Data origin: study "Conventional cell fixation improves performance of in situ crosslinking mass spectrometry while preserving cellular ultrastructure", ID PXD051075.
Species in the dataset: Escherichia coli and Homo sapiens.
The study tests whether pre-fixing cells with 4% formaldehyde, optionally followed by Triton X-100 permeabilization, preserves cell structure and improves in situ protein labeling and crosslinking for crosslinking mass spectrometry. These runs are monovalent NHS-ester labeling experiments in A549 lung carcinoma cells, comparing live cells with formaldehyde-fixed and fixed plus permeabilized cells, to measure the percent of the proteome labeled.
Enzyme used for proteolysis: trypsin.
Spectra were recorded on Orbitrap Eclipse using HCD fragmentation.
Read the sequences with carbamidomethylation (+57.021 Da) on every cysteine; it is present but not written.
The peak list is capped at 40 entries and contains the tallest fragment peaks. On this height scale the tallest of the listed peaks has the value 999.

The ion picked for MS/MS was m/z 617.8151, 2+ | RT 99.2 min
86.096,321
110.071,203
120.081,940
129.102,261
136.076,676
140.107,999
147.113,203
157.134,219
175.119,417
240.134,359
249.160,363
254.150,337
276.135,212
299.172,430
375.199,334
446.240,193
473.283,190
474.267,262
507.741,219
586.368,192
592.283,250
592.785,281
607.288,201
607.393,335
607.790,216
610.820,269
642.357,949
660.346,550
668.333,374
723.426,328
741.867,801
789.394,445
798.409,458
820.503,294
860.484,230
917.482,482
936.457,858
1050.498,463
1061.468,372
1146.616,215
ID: K(+56.03)NFEWVAER, 0.85; or something else, 0.15
Mods: propionylation on K1
Elemental formula: C57H83N15O16
Monoisotopic mass: 1233.6142 Da
Precursor mass error: +1.2 ppm
Intensity explained: 33%
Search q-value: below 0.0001
Protein: Bifunctional phosphoribosylaminoimidazole carboxylase/phosphoribosylaminoimidazole succinocarboxamide synthetase (PAICS, P22234)
Organism: Homo sapiens
Neutral mass: 1233.616 Da
Residues the ladder does not order: A7-E8
Fragment annotation:
y1 175.119
y3 375.199
y4 474.267
y5 660.346
y6 789.394
y7 936.457
y8 1050.498
b2 299.172
b3 446.240
a1 157.134
immonium F 120.081